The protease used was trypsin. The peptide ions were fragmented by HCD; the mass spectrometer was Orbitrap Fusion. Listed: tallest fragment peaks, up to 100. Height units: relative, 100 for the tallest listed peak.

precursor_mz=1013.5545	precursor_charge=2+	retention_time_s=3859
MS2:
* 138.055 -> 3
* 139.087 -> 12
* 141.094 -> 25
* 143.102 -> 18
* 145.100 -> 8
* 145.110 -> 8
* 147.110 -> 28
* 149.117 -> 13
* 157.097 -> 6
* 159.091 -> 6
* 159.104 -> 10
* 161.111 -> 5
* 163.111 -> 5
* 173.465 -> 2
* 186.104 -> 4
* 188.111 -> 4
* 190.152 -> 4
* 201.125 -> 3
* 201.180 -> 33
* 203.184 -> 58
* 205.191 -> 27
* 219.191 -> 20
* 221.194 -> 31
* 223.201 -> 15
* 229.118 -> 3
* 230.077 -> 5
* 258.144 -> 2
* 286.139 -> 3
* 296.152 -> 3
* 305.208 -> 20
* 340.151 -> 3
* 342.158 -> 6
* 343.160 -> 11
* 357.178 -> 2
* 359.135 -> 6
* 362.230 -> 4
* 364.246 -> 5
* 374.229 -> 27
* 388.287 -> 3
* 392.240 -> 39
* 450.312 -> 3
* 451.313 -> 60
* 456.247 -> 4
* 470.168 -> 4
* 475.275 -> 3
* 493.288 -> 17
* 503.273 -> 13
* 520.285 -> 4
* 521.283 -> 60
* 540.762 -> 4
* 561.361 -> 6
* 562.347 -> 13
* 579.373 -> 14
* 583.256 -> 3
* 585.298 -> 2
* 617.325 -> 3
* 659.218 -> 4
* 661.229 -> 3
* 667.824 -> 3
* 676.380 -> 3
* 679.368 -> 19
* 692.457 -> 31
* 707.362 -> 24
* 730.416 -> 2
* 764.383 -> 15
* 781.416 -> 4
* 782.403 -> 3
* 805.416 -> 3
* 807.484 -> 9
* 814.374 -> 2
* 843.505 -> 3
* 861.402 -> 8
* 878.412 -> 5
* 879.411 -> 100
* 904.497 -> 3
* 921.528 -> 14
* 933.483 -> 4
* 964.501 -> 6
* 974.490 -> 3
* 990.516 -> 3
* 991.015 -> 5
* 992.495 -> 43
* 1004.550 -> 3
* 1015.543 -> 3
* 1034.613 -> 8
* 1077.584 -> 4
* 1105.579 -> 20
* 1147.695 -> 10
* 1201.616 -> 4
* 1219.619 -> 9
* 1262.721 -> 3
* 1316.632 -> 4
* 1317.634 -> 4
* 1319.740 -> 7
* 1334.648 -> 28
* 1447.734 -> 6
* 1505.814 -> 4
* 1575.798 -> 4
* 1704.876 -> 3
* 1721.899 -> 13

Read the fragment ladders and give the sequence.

Precursor (2+) at m/z 1013.5545: neutral mass 2025.094 Da.

Series: y; read from: C-terminus; start: water plus a proton (19.018):
y1 451.313: +432.295 = K(+304.21)
y2 579.373: +128.060 = Q
y3 692.457: +113.084 = L/I
y4 807.484: +115.027 = D
y5 921.528: +114.044 = N
y6 1034.613: +113.085 = L/I
y7 1147.695: +113.082 = L/I
y8 1262.721: +115.026 = D
y9 1319.740: +57.019 = G
y10 1505.814: +186.074 = W
From the last y ion to the whole peptide (MH+): 520.29 = a gap that could be D + T, or E + S, after taking off the terminal +304.21

Reading the b ions from the N-terminus, with a proton (1.007) as the start:
b1 392.240: +391.233 = S with the terminal +304.21
b2 521.283: +129.043 = E
b3 707.362: +186.079 = W
b4 764.383: +57.021 = G
b5 879.411: +115.028 = D
b6 992.495: +113.084 = L/I
b7 1105.579: +113.084 = L/I
b8 1219.619: +114.040 = N
b9 1334.648: +115.029 = D
b10 1447.734: +113.086 = L/I
b11 1575.798: +128.064 = Q
End of the b ladder to MH+ - H2O: 432.29 = K(+304.21)

We match the spectrum to (itraq8)-SEWGDLLNDLQK(itraq8), calculated mass 2025.099 Da. Telling L from I takes more than these masses.

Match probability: 99%
Annotated peaks: 159.091 (Imm-W), 201.125 (DL-28 internal), 229.118 (DL internal), 230.077 (ND internal), 286.139 (GDL internal), 343.160 (LND internal), 357.178 (DLQ internal), 359.135 (WGD internal), 364.246 (a1), 392.240 (b1), 451.313 (y1), 456.247 (DLLN internal), 493.288 (a2), 503.273 (b2-18), 521.283 (b2), 561.361 (y2-18), 562.347 (y2-17), 579.373 (y2), 679.368 (a3), 692.457 (y3), 707.362 (b3), 764.383 (b4), 807.484 (y4), 861.402 (b5-18), 879.411 (b5), 904.497 (y5-17), 921.528 (y5), 964.501 (a6), 974.490 (b6-18), 992.495 (b6), 1004.550 (parent-18^2+), 1034.613 (y6), 1077.584 (a7), 1105.579 (b7), 1147.695 (y7), 1201.616 (b8-18), 1219.619 (b8), 1262.721 (y8), 1316.632 (b9-18), 1317.634 (b9-17), 1319.740 (y9), 1334.648 (b9), 1447.734 (b10), 1505.814 (y10), 1575.798 (b11)